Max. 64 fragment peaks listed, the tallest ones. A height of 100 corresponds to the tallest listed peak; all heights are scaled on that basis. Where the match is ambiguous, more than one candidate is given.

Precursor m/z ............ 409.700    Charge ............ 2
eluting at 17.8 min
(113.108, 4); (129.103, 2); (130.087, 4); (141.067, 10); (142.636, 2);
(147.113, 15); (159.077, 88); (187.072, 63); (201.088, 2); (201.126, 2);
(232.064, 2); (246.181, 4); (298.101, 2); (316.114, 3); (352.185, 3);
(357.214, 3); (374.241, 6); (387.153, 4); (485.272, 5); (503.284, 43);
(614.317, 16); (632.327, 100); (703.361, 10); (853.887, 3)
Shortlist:
#1 DAEEQVK | 99%
Modified residues: none
Formula: C33H55N9O15
Explained intensity: 94%
Bonds covered: 6 of 6
From protein: Adenylate kinase 8 (AK8, Q96MA6)
Position in protein: 424-430
Organism: Homo sapiens
Precursor neutral mass: 817.385 Da
Residues the ladder does not order: none
Ions assigned:
147.113,y1
246.181,y2
374.241,y3
503.284,y4
632.327,y5
703.361,y6
352.185,y6++
187.072,b2
316.114,b3
129.103,y1-H2O
130.087,y1-NH3
357.214,y3-NH3
485.272,y4-H2O
614.317,y5-H2O
298.101,b3-H2O
159.077,a2
201.088,internal AE
387.153,internal EEQ

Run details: The specimen is from Homo sapiens. Digestion: trypsin. Precursor fragmentation: HCD.